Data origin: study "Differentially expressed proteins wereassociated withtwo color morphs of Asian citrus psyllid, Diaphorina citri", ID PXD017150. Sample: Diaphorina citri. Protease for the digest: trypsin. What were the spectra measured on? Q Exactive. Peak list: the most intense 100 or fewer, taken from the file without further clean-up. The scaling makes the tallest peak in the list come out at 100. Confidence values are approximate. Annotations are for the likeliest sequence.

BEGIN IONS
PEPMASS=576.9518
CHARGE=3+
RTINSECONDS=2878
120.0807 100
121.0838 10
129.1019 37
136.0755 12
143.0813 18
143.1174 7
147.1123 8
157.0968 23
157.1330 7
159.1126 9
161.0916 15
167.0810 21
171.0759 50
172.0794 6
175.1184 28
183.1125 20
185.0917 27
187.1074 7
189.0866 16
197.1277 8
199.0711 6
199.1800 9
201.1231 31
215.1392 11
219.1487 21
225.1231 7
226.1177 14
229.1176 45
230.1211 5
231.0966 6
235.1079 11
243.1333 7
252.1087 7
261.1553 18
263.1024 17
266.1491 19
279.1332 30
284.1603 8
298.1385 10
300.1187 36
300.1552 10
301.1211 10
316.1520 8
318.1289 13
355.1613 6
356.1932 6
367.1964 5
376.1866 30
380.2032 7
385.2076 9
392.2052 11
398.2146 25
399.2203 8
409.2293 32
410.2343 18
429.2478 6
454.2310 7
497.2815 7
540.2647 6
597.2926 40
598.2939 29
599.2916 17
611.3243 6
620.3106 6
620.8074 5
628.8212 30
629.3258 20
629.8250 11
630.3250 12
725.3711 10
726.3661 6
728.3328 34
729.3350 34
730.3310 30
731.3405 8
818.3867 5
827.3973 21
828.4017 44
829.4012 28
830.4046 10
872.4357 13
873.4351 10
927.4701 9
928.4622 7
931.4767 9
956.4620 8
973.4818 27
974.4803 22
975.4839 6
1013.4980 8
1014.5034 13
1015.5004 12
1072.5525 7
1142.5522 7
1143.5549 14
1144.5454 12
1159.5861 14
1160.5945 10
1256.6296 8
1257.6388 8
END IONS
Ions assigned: 175.1184 (y1), 409.2293 (y3), 540.2647 (y4), 597.2926 (y5), 728.3328 (y6), 827.3973 (y7), 1013.4980 (y9), 1142.5522 (y10), 189.0866 (b2), 318.1289 (b3), 392.2052 (y3-NH3), 171.0759 (b2-H2O), 300.1187 (b3-H2O), 161.0916 (a2), 298.1385 (int(VES-H2O)), 300.1552 (int(ELG)), 316.1520 (int(VES)), 399.2203 (int(ELGV)), 172.0794 (b2-H2O isotope), 301.1211 (b3-H2O isotope), 410.2343 (y3 isotope), 598.2939 (y5 isotope), 599.2916 (y5 2nd isotope)
Peptide candidates:
#1 STELGVESVVMGMPHR: 99%
Chemical formula: C72H121N21O24S2; From protein: 2-oxoglutarate dehydrogenase complex component E1 (LOC103513217, A0A3Q0J1F0); Residues: 308-323; Species: Diaphorina citri